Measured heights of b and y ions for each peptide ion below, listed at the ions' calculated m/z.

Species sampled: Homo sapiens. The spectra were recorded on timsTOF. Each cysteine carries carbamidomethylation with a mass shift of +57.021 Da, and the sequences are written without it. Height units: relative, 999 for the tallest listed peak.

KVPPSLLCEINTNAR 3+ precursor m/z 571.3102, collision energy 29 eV
m/z 575.290; rel 591; label y5
m/z 676.866; rel 662; label b12^2
m/z 688.374; rel 714; label y6
m/z 694.354; rel 224; label y12^2
m/z 735.476; rel 856; label b7
m/z 742.880; rel 999; label y13^2
m/z 817.416; rel 948; label y7
m/z 977.447; rel 622; label y8
m/z 1024.550; rel 530; label b9

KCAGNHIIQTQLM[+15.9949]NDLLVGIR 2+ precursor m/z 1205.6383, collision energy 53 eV
m/z 781.377; rel 659; label b7
m/z 894.461; rel 905; label b8
m/z 1046.566; rel 999; label y9
m/z 1123.568; rel 679; label b10
m/z 1159.650; rel 396; label y10
m/z 1251.626; rel 603; label b11
m/z 1287.709; rel 415; label y11

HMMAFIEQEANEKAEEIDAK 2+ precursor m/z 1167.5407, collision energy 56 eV
m/z 400.147; rel 690; label b3
m/z 471.184; rel 445; label b4
m/z 618.253; rel 509; label b5
m/z 704.346; rel 999; label y6
m/z 731.337; rel 182; label b6
m/z 775.383; rel 590; label y7
m/z 860.379; rel 327; label b7
m/z 1117.480; rel 363; label b9

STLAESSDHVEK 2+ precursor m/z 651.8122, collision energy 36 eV
m/z 276.155; rel 587; label y2
m/z 302.171; rel 671; label b3
m/z 373.208; rel 699; label b4
m/z 502.251; rel 601; label b5
m/z 512.283; rel 664; label y4
m/z 627.310; rel 210; label y5
m/z 714.342; rel 419; label y6
m/z 801.374; rel 922; label y7
m/z 928.401; rel 196; label b9
m/z 930.416; rel 999; label y8
m/z 1001.453; rel 475; label y9
m/z 1027.469; rel 203; label b10
m/z 1114.537; rel 810; label y10
m/z 1156.512; rel 734; label b11
m/z 1215.585; rel 133; label y11

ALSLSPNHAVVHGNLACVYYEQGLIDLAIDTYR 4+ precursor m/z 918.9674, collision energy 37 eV
m/z 277.632; rel 638; label y4^2
m/z 554.257; rel 542; label y4
m/z 667.341; rel 999; label y5
m/z 738.378; rel 733; label y6
m/z 753.894; rel 255; label y13^2
m/z 851.462; rel 765; label y7
m/z 871.444; rel 733; label b17^2
m/z 891.468; rel 712; label b9
m/z 920.978; rel 701; label b18^2
m/z 966.489; rel 457; label y8
m/z 966.491; rel 266; label y16^2
m/z 1079.573; rel 436; label y9
m/z 1084.041; rel 340; label b20^2
m/z 1148.563; rel 638; label b21^2
m/z 1212.592; rel 797; label b22^2
m/z 1241.103; rel 351; label b23^2

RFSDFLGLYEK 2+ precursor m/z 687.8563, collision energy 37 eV
m/z 276.155; rel 441; label y2
m/z 439.219; rel 573; label y3
m/z 506.236; rel 619; label b4
m/z 552.303; rel 472; label y4
m/z 609.324; rel 434; label y5
m/z 653.304; rel 418; label b5
m/z 722.408; rel 325; label y6
m/z 766.388; rel 364; label b6
m/z 823.410; rel 519; label b7
m/z 869.477; rel 410; label y7
m/z 936.494; rel 999; label b8
m/z 1071.536; rel 380; label y9
m/z 1099.557; rel 263; label b9
m/z 1228.600; rel 403; label b10

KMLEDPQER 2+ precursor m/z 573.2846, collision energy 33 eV
m/z 260.143; rel 999; label b2
m/z 373.227; rel 740; label b3
m/z 529.273; rel 848; label y4
m/z 617.296; rel 618; label b5
m/z 644.300; rel 359; label y5
m/z 714.349; rel 439; label b6
m/z 773.342; rel 525; label y6
m/z 842.408; rel 223; label b7
m/z 886.427; rel 568; label y7
m/z 1017.467; rel 676; label y8

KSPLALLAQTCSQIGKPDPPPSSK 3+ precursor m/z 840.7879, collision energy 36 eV
m/z 612.335; rel 999; label y6
m/z 723.476; rel 629; label b7
m/z 824.415; rel 685; label y8
m/z 899.444; rel 831; label y17^2
m/z 955.014; rel 460; label b18^2
m/z 955.986; rel 685; label y18^2
m/z 1009.531; rel 415; label y10
m/z 1122.615; rel 135; label y11
m/z 1153.115; rel 662; label y22^2
m/z 1196.631; rel 539; label y23^2

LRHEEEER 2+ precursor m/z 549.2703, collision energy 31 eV
m/z 304.162; rel 802; label y2
m/z 407.251; rel 319; label b3
m/z 433.204; rel 491; label y3
m/z 536.294; rel 360; label b4
m/z 562.247; rel 999; label y4
m/z 665.337; rel 450; label b5
m/z 691.289; rel 852; label y5
m/z 794.379; rel 434; label b6
m/z 828.348; rel 385; label y6
m/z 923.422; rel 532; label b7

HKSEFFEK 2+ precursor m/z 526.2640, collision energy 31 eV
m/z 266.161; rel 533; label b2
m/z 423.224; rel 453; label y3
m/z 482.236; rel 473; label b4
m/z 570.292; rel 519; label y4
m/z 629.304; rel 839; label b5
m/z 776.373; rel 686; label b6
m/z 786.367; rel 999; label y6
m/z 905.415; rel 240; label b7
m/z 914.462; rel 486; label y7

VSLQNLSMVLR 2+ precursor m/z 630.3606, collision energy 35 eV
m/z 288.203; rel 380; label y2
m/z 387.271; rel 398; label y3
m/z 428.250; rel 203; label b4
m/z 518.312; rel 411; label y4
m/z 542.293; rel 221; label b5
m/z 605.344; rel 999; label y5
m/z 718.428; rel 216; label y6
m/z 832.471; rel 584; label y7
m/z 960.530; rel 307; label y8
m/z 972.518; rel 87; label b9
m/z 1073.614; rel 329; label y9
m/z 1160.646; rel 147; label y10

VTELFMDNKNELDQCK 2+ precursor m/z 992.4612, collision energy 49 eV
m/z 330.166; rel 674; label b3
m/z 435.202; rel 874; label y3
m/z 443.250; rel 961; label b4
m/z 550.229; rel 999; label y4
m/z 590.318; rel 387; label b5
m/z 663.313; rel 687; label y5
m/z 792.356; rel 112; label y6
m/z 836.386; rel 125; label b7
m/z 906.399; rel 575; label y7